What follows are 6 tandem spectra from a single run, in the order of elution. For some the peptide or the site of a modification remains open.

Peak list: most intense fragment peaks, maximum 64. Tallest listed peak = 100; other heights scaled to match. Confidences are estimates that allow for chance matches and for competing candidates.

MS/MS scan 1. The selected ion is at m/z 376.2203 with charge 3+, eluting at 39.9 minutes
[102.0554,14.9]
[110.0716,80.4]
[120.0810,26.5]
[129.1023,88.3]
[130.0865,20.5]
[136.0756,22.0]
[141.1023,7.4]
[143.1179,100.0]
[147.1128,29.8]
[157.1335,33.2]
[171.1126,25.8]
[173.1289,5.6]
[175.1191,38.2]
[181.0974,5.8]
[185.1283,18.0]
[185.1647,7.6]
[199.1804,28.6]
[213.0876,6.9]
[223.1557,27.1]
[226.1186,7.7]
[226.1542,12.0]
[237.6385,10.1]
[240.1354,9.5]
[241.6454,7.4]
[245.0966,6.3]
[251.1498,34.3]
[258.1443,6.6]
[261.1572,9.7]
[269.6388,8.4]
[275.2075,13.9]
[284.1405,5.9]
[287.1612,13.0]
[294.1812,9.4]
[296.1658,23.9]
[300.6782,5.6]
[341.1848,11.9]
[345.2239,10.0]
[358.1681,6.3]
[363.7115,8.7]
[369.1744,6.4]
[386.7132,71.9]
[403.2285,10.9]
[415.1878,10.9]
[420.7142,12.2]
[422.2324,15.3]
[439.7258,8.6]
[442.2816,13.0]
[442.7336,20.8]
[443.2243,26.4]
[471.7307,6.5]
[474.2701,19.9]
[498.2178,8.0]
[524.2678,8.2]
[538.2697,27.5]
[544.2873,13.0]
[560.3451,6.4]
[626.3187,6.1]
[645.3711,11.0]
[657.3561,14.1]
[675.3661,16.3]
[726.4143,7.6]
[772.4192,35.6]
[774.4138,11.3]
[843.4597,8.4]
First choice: AVIAPS[+27.9949]GVEKK, probability 0.90
Elemental formula: C50H87N13O16; Bond coverage: 7 of 10; Order not shown by the fragments: A1-V2, G7-E9
Fragment annotation: 147.11 = y_1 +K; 275.21 = y_2 +K; 560.35 = y_5 +GVE; 675.37 = y_6 +S[+27.9949]; 772.42 = y_7 +P; 386.71 = y_7^2; 843.46 = y_8 +A; 422.23 = y_8^2; 171.11 = b_2 +AV; 129.10 = y_1-H2O; 130.09 = y_1-NH3; 657.36 = y_6-H2O; 143.12 = a_2; 369.17 = internal PS[+27.9949]GV; 498.22 = internal PS[+27.9949]GVE; 102.06 = immonium E

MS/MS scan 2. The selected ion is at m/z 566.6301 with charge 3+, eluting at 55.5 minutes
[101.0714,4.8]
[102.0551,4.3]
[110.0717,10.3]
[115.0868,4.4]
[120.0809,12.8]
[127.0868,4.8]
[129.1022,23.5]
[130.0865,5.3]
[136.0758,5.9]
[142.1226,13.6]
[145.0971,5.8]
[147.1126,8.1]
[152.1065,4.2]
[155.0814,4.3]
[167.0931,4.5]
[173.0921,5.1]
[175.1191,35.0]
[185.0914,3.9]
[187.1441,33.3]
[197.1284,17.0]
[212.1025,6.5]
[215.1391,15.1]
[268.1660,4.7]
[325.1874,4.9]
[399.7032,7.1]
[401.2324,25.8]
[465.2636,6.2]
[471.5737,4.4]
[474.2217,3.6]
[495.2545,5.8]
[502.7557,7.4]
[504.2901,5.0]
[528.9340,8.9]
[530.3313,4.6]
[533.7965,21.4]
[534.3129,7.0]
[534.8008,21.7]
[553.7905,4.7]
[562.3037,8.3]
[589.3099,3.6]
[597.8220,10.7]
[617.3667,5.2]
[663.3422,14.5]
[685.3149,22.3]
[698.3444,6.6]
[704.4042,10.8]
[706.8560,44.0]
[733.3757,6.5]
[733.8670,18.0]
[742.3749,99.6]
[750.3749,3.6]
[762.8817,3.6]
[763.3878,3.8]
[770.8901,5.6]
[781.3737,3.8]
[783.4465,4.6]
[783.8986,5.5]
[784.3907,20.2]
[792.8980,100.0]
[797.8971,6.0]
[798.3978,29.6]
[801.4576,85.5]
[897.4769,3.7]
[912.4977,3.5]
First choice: ITASMAH[+57.0215]NREELLR, probability 0.70
Fragment annotation: 175.12 = y_1 +R; 530.33 = y_4 +ELL; 465.26 = y_7^2 +NRE; 562.30 = y_8^2 +H[+57.0215]; 597.82 = y_9^2 +A; 663.34 = y_10^2 +M; 706.86 = y_11^2 +S; 471.57 = y_11^3; 742.37 = y_12^2 +A; 495.25 = y_12^3; 792.90 = y_13^2 +T; 528.93 = y_13^3; 215.14 = b_2 +IT; 912.50 = y_7-NH3; 553.79 = y_8-NH3^2; 589.31 = y_9-NH3^2; 698.34 = y_11-NH3^2; 733.38 = y_12-H2O^2; 733.87 = y_12-NH3^2; 783.90 = y_13-H2O^2; 784.39 = y_13-NH3^2; 197.13 = b_2-H2O; 268.17 = b_3-H2O; 187.14 = a_2; 145.10 = internal TA-CO; 155.08 = internal TA-H2O; 173.09 = internal TA; 102.06 = immonium E; 110.07 = immonium H

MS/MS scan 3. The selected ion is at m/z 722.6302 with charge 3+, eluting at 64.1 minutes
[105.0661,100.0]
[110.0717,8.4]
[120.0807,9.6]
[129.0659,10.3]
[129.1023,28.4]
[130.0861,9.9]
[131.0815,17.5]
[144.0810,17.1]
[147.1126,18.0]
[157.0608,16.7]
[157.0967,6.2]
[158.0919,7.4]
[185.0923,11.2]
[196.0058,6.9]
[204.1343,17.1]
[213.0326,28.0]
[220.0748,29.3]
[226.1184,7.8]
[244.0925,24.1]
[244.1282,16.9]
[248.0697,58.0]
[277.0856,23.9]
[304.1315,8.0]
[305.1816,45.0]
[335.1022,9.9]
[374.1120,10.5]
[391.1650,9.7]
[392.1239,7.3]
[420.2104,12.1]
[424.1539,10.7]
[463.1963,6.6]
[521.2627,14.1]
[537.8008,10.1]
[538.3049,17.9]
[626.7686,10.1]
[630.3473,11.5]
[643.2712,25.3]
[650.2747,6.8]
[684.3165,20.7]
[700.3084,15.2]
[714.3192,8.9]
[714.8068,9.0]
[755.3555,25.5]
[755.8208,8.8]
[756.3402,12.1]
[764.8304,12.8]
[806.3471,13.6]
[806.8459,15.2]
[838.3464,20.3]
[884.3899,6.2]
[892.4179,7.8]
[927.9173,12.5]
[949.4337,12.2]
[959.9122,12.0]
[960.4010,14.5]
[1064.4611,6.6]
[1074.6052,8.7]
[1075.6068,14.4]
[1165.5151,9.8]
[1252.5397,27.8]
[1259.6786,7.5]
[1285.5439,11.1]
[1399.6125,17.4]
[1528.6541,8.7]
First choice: SC[+57.0215]SGVM[+15.9949]EFSTS[+27.9949]GHAYTDTGK, probability 0.85
Elemental formula: C88H132N24O36S2; Bond coverage: 18 of 19; Order not shown by the fragments: S1-C2
Fragment annotation: 147.11 = y_1 +K; 204.13 = y_2 +G; 305.18 = y_3 +T; 420.21 = y_4 +D; 521.26 = y_5 +T; 684.32 = y_6 +Y; 755.36 = y_7 +A; 892.42 = y_8 +H; 949.43 = y_9 +G; 1064.46 = y_10 +S[+27.9949]; 1165.52 = y_11 +T; 1252.54 = y_12 +S; 626.77 = y_12^2; 1399.61 = y_13 +F; 700.31 = y_13^2; 1528.65 = y_14 +E; 764.83 = y_14^2; 838.35 = y_15^2 +M[+15.9949]; 959.91 = y_18^2 +SGV; 248.07 = b_2 +SC[+57.0215]; 335.10 = b_3 +S; 392.12 = b_4 +G; 129.10 = y_1-H2O; 130.09 = y_1-NH3; 755.82 = y_14-H2O^2; 806.35 = y_15-CH4SO^2; 374.11 = b_4-H2O; 220.07 = a_2; 157.10 = internal GV; 226.12 = internal SGV-H2O; 244.13 = internal SGV; 277.09 = internal M[+15.9949]E; 304.13 = internal GVM[+15.9949]; 391.17 = internal SGVM[+15.9949]; 424.15 = internal M[+15.9949]EF; 110.07 = immonium H; 120.08 = immonium F; 806.85 = y_15-CH4SO^2+i

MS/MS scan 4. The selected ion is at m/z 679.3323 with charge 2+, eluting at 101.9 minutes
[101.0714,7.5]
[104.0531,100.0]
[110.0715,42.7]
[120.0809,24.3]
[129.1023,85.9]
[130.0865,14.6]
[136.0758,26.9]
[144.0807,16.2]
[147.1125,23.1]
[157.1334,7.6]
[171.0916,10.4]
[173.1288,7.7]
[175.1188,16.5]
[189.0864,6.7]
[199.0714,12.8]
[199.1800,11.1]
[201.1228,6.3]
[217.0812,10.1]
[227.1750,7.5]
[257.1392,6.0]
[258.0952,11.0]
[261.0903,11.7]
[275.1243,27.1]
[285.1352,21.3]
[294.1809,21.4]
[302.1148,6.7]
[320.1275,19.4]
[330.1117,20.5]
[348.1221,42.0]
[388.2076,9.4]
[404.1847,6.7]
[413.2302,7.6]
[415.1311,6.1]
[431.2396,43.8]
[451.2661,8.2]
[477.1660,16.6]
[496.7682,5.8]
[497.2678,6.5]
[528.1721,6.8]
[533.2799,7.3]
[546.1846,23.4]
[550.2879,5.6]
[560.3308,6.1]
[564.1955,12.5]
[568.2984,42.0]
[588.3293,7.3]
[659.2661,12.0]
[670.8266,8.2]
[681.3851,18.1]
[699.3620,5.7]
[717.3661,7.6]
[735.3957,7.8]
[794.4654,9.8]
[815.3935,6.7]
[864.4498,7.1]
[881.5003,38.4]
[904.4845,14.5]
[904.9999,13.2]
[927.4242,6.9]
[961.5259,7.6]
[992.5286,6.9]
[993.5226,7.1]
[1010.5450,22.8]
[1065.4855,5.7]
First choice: [+27.9949]-TSMESLIHHFK, probability 0.90
Elemental formula: C60H92N16O18S; Bond coverage: 9 of 10; Order not shown by the fragments: T1-S2
Fragment annotation: 147.11 = y_1 +K; 294.18 = y_2 +F; 431.24 = y_3 +H; 568.30 = y_4 +H; 681.39 = y_5 +I; 794.47 = y_6 +L; 881.50 = y_7 +S; 1010.55 = y_8 +E; 217.08 = b_2 +[+27.9949]-TS; 348.12 = b_3 +M; 477.17 = b_4 +E; 564.20 = b_5 +S; 927.42 = b_8 +LIH; 129.10 = y_1-H2O; 130.09 = y_1-NH3; 413.23 = y_3-H2O; 550.29 = y_4-H2O; 992.53 = y_8-H2O; 993.52 = y_8-NH3; 496.77 = y_8-H2O^2; 199.07 = b_2-H2O; 330.11 = b_3-H2O; 546.18 = b_5-H2O; 659.27 = b_6-H2O; 189.09 = a_2; 320.13 = a_3; 173.13 = internal SL-CO; 199.18 = internal LI-CO; 201.12 = internal SL; 227.18 = internal LI; 257.14 = internal HF-CO; 261.09 = internal ME; 275.12 = internal HH; 285.14 = internal HF; 388.21 = internal IHH; 451.27 = internal SLIH; 104.05 = immonium M; 110.07 = immonium H; 120.08 = immonium F; 497.27 = y_8-H2O^2+i

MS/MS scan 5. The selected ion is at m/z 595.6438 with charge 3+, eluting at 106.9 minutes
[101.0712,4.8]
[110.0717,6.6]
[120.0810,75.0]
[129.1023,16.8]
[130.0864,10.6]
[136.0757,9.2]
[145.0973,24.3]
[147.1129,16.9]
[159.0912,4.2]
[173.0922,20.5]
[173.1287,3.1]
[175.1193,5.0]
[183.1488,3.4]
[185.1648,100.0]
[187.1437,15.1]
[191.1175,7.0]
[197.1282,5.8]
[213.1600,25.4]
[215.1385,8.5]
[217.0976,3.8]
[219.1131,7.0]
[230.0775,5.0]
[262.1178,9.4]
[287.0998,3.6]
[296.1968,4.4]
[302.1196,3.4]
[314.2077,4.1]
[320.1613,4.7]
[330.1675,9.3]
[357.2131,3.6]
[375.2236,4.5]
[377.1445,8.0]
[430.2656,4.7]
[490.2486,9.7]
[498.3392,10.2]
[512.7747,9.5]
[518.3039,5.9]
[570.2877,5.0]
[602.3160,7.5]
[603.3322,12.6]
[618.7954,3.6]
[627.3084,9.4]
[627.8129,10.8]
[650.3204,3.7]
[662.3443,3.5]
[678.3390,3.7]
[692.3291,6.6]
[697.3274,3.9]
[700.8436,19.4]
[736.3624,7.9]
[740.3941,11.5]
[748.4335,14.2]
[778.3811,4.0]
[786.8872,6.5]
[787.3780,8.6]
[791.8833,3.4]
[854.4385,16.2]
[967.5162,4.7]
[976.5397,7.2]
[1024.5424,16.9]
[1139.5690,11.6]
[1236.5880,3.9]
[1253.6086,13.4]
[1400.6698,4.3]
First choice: VITAFNDGLNHLDS[+27.9949]LK, probability 0.90
Elemental formula: C79H125N21O26; Bond coverage: 13 of 15; Order not shown by the fragments: V1-I2, S14-L15
Fragment annotation: 147.11 = y_1 +K; 375.22 = y_3 +S[+27.9949]L; 490.25 = y_4 +D; 603.33 = y_5 +L; 740.39 = y_6 +H; 854.44 = y_7 +N; 967.52 = y_8 +L; 1024.54 = y_9 +G; 512.77 = y_9^2; 1139.57 = y_10 +D; 570.29 = y_10^2; 1253.61 = y_11 +N; 627.31 = y_11^2; 1400.67 = y_12 +F; 700.84 = y_12^2; 736.36 = y_13^2 +A; 786.89 = y_14^2 +T; 213.16 = b_2 +VI; 314.21 = b_3 +T; 129.10 = y_1-H2O; 130.09 = y_1-NH3; 357.21 = y_3-H2O; 1236.59 = y_11-NH3; 618.80 = y_11-NH3^2; 692.33 = y_12-NH3^2; 296.20 = b_3-H2O; 185.16 = a_2; 145.10 = internal TA-CO; 173.09 = internal TA; 187.14 = internal IT-CO; 191.12 = internal AF-CO; 197.13 = internal IT-H2O; 215.14 = internal IT; 219.11 = internal AF; 230.08 = internal ND; 262.12 = internal FN; 287.10 = internal NDG; 320.16 = internal TAF; 377.14 = internal FND; 110.07 = immonium H; 120.08 = immonium F; 627.81 = y_11^2+i

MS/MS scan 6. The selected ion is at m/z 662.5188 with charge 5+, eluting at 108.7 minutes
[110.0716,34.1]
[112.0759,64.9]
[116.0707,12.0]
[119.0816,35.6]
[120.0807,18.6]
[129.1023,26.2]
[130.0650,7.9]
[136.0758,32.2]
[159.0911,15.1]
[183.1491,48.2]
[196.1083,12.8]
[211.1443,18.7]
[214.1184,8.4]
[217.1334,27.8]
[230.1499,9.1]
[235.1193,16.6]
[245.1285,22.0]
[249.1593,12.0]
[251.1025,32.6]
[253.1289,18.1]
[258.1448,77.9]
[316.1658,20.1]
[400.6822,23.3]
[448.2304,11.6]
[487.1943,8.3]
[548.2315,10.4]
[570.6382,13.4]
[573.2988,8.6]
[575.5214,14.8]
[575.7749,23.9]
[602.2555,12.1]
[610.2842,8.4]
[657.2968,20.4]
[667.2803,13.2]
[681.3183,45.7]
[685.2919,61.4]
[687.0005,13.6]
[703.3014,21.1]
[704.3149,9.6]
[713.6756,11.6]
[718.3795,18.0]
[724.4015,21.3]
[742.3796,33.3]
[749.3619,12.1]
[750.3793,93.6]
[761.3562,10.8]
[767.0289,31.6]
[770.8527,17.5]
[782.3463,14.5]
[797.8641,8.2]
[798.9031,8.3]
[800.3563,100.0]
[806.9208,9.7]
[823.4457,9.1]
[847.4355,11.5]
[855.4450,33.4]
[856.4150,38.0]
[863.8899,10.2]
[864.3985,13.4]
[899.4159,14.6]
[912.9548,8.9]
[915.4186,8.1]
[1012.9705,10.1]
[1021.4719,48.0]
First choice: T[+27.9949]KPFAWGDGNHTLFHNPHVNPLPTGYEHP, probability 0.15; alternatively TK[+27.9949]PFAWGDGNHTLFHNPHVNPLPTGYEHP, probability 0.15; alternatively [+27.9949]-TKPFAWGDGNHTLFHNPHVNPLPTGYEHP, probability 0.05
The doubt is over which residue is modified.
Fragment annotation, taking the likeliest candidate: 116.07 = y_1 +P; 253.13 = y_2 +H; 602.26 = y_5 +GYE; 703.30 = y_6 +T; 800.36 = y_7 +P; 400.68 = y_7^2; 258.14 = b_2 +T[+27.9949]K; 573.30 = b_5 +PFA; 767.03 = b_20^3; 235.12 = y_2-H2O; 685.29 = y_6-H2O; 782.35 = y_7-H2O; 230.15 = a_2; 316.17 = internal PFA; 448.23 = internal NPHV; 487.19 = internal GYEH; 548.23 = internal PTGYE; 110.07 = immonium H; 120.08 = immonium F; 136.08 = immonium Y; 159.09 = immonium W

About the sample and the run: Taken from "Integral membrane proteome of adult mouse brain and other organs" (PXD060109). This sample is of Mus musculus origin. The sample: genotype: wild type; material: heart; extract: integral membrane fraction (carbonate-extracted); time: adult. Protease for the digest: trypsin.